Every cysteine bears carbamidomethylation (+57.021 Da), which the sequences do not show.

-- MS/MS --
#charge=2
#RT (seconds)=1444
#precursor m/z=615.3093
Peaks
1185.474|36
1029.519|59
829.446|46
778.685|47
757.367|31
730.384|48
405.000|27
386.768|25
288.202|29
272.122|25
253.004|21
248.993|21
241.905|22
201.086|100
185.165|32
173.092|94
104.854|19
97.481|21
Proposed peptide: AEAEVNQAELR
Est. probability: 0.99
Alternatives: nothing close
Molecular formula: C50H84N16O20 | Mass error: -0.6 ppm | Bond coverage: 5 of 10 | Neutral mass: 1228.604 Da | Order not fixed by the main ion series: A1-E2, N6-E9, L10-R11
Peak identities: y2 = 288.202, y6 = 730.384, y7 = 829.446, y9 = 1029.519, b2 = 201.086, b3 = 272.122, a2 = 173.092

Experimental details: The sample was prepared from Paramecium tetraurelia. Proteolysis: trypsin. Mass spectrometer: timsTOF Pro 2.